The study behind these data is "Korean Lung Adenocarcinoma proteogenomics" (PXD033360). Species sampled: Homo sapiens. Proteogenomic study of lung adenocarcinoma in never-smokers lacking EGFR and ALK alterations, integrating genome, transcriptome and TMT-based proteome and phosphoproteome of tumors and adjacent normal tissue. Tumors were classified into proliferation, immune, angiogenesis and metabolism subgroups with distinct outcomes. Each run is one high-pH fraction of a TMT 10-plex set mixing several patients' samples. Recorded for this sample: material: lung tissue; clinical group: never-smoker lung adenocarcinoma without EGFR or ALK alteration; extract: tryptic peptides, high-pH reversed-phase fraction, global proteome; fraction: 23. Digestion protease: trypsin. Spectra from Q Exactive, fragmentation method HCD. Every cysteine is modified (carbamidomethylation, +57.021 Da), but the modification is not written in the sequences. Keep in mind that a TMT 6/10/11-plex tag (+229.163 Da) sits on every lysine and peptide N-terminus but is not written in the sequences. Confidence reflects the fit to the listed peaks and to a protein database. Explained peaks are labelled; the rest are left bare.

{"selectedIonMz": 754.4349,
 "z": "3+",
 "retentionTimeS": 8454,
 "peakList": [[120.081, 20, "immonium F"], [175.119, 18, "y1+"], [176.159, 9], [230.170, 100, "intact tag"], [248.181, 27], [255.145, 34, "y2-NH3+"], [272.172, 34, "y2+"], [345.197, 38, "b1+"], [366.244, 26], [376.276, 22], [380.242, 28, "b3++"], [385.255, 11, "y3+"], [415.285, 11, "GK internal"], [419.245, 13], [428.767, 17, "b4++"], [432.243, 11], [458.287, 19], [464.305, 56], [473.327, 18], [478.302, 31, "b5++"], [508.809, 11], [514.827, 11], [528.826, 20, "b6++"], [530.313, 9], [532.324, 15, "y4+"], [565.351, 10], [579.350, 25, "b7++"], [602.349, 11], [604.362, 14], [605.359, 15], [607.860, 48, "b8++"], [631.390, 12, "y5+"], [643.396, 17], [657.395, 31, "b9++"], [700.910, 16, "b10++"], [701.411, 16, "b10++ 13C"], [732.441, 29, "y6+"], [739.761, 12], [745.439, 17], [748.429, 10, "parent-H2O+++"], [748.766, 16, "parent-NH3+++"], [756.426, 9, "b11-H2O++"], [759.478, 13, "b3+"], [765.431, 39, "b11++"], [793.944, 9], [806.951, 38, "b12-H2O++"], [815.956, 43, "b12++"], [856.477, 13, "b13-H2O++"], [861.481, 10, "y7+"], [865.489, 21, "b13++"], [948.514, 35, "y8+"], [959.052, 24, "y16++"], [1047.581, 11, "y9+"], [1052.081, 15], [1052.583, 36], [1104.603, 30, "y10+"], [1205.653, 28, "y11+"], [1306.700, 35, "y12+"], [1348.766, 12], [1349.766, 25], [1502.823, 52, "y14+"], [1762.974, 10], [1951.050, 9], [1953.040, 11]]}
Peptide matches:
1. N(+0.98)GKPVTTGVSETVFLPR, 0.99
Mods: deamidation on N1
Taxon: Homo sapiens
Order taken from the database: G2-K3